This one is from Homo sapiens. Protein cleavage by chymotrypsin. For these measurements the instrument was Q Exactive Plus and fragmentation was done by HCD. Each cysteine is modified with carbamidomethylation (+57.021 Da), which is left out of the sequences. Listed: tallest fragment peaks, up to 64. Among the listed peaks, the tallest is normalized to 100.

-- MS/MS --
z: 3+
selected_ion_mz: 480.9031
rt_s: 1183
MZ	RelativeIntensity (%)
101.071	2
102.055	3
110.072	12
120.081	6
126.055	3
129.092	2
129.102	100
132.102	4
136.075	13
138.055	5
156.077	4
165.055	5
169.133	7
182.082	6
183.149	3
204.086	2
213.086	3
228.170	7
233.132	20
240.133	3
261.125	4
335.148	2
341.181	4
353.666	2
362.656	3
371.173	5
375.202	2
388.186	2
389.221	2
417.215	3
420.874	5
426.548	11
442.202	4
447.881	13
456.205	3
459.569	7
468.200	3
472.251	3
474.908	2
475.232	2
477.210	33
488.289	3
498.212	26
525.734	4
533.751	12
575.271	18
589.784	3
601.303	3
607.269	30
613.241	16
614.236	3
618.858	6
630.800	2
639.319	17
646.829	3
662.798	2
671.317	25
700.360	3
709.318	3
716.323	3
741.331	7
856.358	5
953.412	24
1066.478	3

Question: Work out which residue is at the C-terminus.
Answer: Tyrosine (Y).

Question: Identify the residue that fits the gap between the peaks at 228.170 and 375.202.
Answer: The residue mass of methionine (M) with oxidation is 147.035, which matches the gap of 147.032.

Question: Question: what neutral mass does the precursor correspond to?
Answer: From (m/z − 1.00728) × 3 we get 1439.687 Da.

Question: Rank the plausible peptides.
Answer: VKM(+15.99)LPDKDCRY (confidence 99%)

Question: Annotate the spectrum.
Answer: y1 = 182.082 | y3 = 498.212 | y4 = 613.241 | y5 = 741.331 | y5++ = 371.173 | y6 = 856.358 | y7 = 953.412 | y7++ = 477.210 | y8++ = 533.751 | y9++ = 607.269 | y10++ = 671.317 | y10+++ = 447.881 | b2 = 228.170 | b3 = 375.202 | b4 = 488.289 | b6 = 700.360 | b8++ = 472.251 | y5-NH3++ = 362.656 | y7-H2O++ = 468.200 | y9-CH4SO++ = 575.271 | y10-CH4SO++ = 639.319 | y10-NH3++ = 662.798 | parent-CH4SO+++ = 459.569 | parent-NH3+++ = 475.232 | PD internal = 213.086 | M(+15.99)L-CO internal = 233.132 | M(+15.99)L internal = 261.125 | PDK internal = 341.181 | KM(+15.99)L internal = 389.221 | PDKD internal = 456.205 | Y immonium = 136.075